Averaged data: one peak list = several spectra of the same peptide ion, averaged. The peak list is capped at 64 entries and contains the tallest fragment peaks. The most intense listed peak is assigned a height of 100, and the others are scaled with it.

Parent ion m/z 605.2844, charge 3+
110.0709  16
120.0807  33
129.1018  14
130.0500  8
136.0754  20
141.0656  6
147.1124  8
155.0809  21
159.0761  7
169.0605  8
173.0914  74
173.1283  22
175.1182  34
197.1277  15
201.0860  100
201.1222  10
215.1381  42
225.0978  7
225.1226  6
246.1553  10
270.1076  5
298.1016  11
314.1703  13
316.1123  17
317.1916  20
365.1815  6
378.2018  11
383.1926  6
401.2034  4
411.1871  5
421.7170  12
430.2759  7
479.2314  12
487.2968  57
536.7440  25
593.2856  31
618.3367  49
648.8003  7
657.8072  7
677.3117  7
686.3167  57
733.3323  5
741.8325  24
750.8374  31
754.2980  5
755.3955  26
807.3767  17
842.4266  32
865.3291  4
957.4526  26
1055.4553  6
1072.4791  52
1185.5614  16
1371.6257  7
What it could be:
#1 AEIEGEIDDSHMGLAAR (prob. 99%)
Elemental formula: C74H120N22O29S; Theoretical neutral mass: 1812.8312 Da; Matched intensity: 76%
What each peak is: H immonium 110.0709; a2 173.0914; y1 175.1182; b2 201.0860; SH internal 225.0978; y2 246.1553; EGE-H2O internal 298.1016; b3 314.1703; EGE internal 316.1123; y3 317.1916; y7++ 378.2018; y8++ 421.7170; y4 430.2759; y9++ 479.2314; y5 487.2968; y10++ 536.7440; y11++ 593.2856; y6 618.3367; y12-H2O++ 648.8003; y12++ 657.8072; y13-H2O++ 677.3117; y13++ 686.3167; y14-H2O++ 741.8325; y14++ 750.8374; y7 755.3955; y15++ 807.3767; y8 842.4266; y9 957.4526; y10-NH3 1055.4553; y10 1072.4791; y11 1185.5614; y13 1371.6257

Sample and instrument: Organism of origin: Escherichia coli. Fragmentation by HCD.